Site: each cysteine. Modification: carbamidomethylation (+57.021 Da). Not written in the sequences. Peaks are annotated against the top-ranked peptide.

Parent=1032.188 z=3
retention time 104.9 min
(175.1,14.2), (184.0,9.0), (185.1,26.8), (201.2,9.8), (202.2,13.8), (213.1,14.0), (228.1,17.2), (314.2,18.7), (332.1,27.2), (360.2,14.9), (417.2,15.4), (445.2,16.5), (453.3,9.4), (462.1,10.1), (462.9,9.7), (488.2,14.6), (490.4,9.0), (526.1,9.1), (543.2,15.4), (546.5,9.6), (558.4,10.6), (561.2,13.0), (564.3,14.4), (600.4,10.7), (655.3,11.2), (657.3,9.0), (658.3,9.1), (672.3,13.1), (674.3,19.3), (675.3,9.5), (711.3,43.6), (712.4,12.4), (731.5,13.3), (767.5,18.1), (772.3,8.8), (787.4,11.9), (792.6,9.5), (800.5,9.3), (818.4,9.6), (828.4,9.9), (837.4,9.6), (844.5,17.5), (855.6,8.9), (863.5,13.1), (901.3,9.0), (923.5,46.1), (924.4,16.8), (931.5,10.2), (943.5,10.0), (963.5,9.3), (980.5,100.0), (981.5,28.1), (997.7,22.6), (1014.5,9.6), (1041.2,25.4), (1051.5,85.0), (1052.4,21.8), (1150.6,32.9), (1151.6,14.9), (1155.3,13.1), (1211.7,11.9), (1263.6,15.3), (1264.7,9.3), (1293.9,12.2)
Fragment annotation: y1 175.1 | y3-NH3 332.1 | b5-H2O 543.2 | b5 561.2 | y6 564.3 | b6-NH3 657.3 | b6 674.3 | b6 isotope 675.3 | y7 711.3 | y7 isotope 712.4 | b7 787.4 | y17++ 818.4 | y9 923.5 | y9 isotope 924.4 | y10-NH3 963.5 | y10 980.5 | y10 isotope 981.5 | y20++ 997.7 | b9 1014.5 | y21++ 1041.2 | y11 1051.5 | y11 isotope 1052.4 | y12 1150.6 | y12 isotope 1151.6 | y13 1263.6 | y13 isotope 1264.7
Suggested sequence: NDPSFILNLSPFDKGSVLVAGPDFGTGSSR, secure, 99%
Mods: none | Elemental formula: C138H212N36O45 | Matched intensity: 58% | Bonds covered: 14 of 29 | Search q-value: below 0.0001 | Source protein: 3-isopropylmalate dehydratase small subunit (leuD, A0QUZ0) | Protein positions: 48-77 | Taxon: Mycolicibacterium smegmatis | Observed mass: 3093.542 Da

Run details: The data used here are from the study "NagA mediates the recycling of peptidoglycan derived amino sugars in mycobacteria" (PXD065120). Species: Mycolicibacterium smegmatis. Experimental condition: material: whole cells; medium: Middlebrook 7H9; time: mid-exponential phase (OD600 0.8); genotype: wild type. Proteolysis: trypsin. Analysis was carried out on Orbitrap Fusion. Fragment tolerance: 0.5 m/z.